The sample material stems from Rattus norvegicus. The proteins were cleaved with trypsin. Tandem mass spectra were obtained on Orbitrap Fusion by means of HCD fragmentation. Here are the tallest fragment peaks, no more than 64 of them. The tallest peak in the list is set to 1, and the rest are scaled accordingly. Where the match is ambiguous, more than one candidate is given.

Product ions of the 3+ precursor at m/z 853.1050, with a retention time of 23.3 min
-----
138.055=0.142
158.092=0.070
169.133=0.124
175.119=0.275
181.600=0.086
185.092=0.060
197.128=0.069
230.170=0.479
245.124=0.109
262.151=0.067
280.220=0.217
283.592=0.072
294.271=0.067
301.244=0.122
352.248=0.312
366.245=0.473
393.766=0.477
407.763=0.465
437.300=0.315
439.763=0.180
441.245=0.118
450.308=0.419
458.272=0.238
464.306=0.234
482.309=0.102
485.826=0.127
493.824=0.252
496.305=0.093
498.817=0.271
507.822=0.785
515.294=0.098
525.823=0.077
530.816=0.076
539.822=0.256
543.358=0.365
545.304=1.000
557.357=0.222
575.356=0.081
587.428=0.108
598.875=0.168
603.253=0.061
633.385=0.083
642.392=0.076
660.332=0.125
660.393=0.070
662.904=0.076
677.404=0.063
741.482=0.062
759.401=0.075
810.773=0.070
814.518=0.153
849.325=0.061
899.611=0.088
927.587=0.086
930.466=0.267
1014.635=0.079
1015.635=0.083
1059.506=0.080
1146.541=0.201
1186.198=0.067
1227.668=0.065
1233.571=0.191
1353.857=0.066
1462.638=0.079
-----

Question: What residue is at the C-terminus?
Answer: Arginine, written R.

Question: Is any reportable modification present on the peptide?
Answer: Affirmative: a TMT 6/10/11-plex tag on the N-terminus, a TMT 6/10/11-plex tag on K1, oxidation on M4 and oxidation on M8.

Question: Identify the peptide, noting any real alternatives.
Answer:
- [TMT6plex]-K[TMT6plex]GSM[Oxidation]ISVM[Oxidation]SSEGNVDSPVSR: confident, 99%

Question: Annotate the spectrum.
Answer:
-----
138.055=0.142 [unassigned]
158.092=0.070 [y1-NH3]
169.133=0.124 [unassigned]
175.119=0.275 [y1]
181.600=0.086 [unassigned]
185.092=0.060 [unassigned]
197.128=0.069 [unassigned]
230.170=0.479 [whole tag]
245.124=0.109 [y2-NH3]
262.151=0.067 [y2]
280.220=0.217 [unassigned]
283.592=0.072 [unassigned]
294.271=0.067 [unassigned]
301.244=0.122 [unassigned]
352.248=0.312 [unassigned]
366.245=0.473 [b3^2]
393.766=0.477 [unassigned]
407.763=0.465 [unassigned]
437.300=0.315 [unassigned]
439.763=0.180 [b4^2]
441.245=0.118 [y4-NH3]
450.308=0.419 [unassigned]
458.272=0.238 [y4]
464.306=0.234 [unassigned]
482.309=0.102 [unassigned]
485.826=0.127 [unassigned]
493.824=0.252 [unassigned]
496.305=0.093 [b5^2]
498.817=0.271 [unassigned]
507.822=0.785 [unassigned]
515.294=0.098 [unassigned]
525.823=0.077 [unassigned]
530.816=0.076 [b6-H2O^2]
539.822=0.256 [b6^2]
543.358=0.365 [unassigned]
545.304=1.000 [y5]
557.357=0.222 [unassigned]
575.356=0.081 [unassigned]
587.428=0.108 [b1]
598.875=0.168 [unassigned]
603.253=0.061 [unassigned]
633.385=0.083 [unassigned]
642.392=0.076 [unassigned]
660.332=0.125 [y6]
660.393=0.070 [unassigned]
662.904=0.076 [unassigned]
677.404=0.063 [unassigned]
741.482=0.062 [unassigned]
759.401=0.075 [y7]
810.773=0.070 [unassigned]
814.518=0.153 [b4-CH4SO]
849.325=0.061 [unassigned]
899.611=0.088 [unassigned]
927.587=0.086 [unassigned]
930.466=0.267 [y9]
1014.635=0.079 [b6-CH4SO]
1015.635=0.083 [b6-CH4SO iso1]
1059.506=0.080 [y10]
1146.541=0.201 [y11]
1186.198=0.067 [unassigned]
1227.668=0.065 [unassigned]
1233.571=0.191 [y12]
1353.857=0.066 [unassigned]
1462.638=0.079 [y14-NH3]
-----

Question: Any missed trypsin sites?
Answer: Missed after K1; count 1.

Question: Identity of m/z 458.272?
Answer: That's y4 at m/z 458.272, in other words the last 4 residues (PVSR), charge 1+.